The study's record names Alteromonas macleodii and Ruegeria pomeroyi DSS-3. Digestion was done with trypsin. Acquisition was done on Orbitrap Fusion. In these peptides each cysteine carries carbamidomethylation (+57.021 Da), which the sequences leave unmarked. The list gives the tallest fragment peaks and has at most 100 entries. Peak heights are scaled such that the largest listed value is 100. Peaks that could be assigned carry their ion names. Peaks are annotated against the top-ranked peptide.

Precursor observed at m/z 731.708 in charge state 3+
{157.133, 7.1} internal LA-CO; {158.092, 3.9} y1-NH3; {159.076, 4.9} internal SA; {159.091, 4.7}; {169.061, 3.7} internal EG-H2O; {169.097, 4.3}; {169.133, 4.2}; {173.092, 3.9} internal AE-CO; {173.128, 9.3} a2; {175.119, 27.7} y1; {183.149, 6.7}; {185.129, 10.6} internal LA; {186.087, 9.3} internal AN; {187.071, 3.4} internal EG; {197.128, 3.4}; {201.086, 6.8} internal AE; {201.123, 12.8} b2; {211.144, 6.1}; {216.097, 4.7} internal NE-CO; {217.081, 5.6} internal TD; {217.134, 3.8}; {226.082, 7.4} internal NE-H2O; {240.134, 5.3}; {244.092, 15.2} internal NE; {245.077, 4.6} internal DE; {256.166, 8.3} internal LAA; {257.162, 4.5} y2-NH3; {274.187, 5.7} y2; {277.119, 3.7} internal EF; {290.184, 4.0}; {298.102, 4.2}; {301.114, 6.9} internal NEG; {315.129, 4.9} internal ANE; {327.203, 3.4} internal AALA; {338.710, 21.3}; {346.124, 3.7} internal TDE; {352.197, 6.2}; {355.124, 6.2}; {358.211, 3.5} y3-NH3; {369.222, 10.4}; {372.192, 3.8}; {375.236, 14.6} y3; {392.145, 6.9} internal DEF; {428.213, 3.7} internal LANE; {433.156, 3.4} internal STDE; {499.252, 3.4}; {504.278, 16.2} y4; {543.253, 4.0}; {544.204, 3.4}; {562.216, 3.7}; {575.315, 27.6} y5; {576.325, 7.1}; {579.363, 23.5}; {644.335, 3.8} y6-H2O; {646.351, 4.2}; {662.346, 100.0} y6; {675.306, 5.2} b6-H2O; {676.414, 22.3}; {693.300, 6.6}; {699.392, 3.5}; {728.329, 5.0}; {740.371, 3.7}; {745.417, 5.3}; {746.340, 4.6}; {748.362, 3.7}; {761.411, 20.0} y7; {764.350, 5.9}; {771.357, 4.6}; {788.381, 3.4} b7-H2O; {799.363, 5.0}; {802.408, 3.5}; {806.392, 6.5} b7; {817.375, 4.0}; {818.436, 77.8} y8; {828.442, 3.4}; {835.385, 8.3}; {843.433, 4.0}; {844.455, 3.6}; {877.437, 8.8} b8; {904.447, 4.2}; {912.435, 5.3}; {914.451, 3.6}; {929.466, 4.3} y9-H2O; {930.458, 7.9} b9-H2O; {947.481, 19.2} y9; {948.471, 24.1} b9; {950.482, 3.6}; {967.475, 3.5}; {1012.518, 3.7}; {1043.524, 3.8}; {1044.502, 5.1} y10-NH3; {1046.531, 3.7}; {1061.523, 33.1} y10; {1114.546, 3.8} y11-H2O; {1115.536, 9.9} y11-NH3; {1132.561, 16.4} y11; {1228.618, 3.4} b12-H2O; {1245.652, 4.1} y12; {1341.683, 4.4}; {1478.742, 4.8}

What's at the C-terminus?
Arginine [R].

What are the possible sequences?
LSTDEFLAALANEGVSAETVR (confidence 99%)